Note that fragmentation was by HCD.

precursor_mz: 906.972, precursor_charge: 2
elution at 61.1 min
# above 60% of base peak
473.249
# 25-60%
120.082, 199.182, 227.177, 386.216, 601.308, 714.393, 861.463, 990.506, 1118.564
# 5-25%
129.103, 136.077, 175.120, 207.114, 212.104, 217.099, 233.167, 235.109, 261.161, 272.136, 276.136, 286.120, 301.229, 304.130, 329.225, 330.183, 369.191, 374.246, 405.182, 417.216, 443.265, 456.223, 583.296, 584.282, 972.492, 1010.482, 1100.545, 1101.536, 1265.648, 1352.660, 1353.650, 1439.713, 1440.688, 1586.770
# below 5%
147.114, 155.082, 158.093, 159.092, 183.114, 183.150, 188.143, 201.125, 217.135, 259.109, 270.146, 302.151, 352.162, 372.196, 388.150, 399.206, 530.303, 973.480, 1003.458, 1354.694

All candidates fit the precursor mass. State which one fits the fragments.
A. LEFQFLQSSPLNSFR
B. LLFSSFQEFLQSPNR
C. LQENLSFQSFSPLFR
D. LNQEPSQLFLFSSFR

Selected: B, LLFSSFQEFLQSPNR. The b and y ion matches total 1 for A, 13 for B, 1 for C and 1 for D.

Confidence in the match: 0.99
Ion assignments: y4 (473.25), a2 (199.18), imm F (120.08), y5 (601.31), y7 (861.46), y6 (714.39), y8 (990.51), b2 (227.18), y3 (386.22), y9 (1118.56), y1 (175.12), y12 (1439.71), int FS (235.11), int FS-CO (207.11), y3-NH3 (369.19), y5-NH3 (584.28), y11 (1352.66), y5-H2O (583.30), int FQ (276.14), y9-NH3 (1101.54), int LF-CO (233.17), y2-NH3 (272.14), int LF (261.16), y4-NH3 (456.22), int PN (212.10), y9-H2O (1100.55), b4-H2O (443.27), int FS-H2O (217.10), int FQE (405.18), b3 (374.25), y13 (1586.77), y8-H2O (972.49), b5-H2O (530.30), y1-NH3 (158.09), y8-NH3 (973.48)